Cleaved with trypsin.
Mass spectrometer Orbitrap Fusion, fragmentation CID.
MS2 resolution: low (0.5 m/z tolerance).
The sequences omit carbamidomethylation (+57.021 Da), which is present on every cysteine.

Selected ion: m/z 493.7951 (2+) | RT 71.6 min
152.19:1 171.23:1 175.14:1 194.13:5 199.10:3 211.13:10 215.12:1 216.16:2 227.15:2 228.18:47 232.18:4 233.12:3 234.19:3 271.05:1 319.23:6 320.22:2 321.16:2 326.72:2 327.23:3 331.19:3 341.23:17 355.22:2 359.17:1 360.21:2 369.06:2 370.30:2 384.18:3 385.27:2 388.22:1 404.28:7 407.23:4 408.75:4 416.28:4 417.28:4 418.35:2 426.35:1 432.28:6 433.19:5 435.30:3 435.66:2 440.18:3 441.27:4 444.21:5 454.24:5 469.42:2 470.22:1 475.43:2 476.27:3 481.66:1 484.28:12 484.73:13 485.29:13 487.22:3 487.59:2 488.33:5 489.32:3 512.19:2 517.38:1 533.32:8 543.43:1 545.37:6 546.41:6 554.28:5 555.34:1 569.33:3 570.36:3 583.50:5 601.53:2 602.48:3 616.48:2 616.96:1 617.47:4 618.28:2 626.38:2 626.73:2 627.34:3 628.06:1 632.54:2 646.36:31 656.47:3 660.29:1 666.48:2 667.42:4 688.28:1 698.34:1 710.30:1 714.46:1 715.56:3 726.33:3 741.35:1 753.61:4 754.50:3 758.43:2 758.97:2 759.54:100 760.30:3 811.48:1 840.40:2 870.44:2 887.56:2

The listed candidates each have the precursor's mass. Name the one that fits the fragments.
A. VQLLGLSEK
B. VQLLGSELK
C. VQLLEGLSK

Pick C, VQLLEGLSK.

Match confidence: 99%
Matched peaks: b2-NH3 at 211.13 | y2-H2O at 216.16 | b2 at 228.18 | y2 at 234.19 | b3 at 341.23 | y4 at 404.28 | b4 at 454.24 | precursor-H2O^2 at 484.73 | y5 at 533.32 | b5 at 583.50 | y6 at 646.36 | b7 at 753.61 | y7 at 759.54 | y8 at 887.56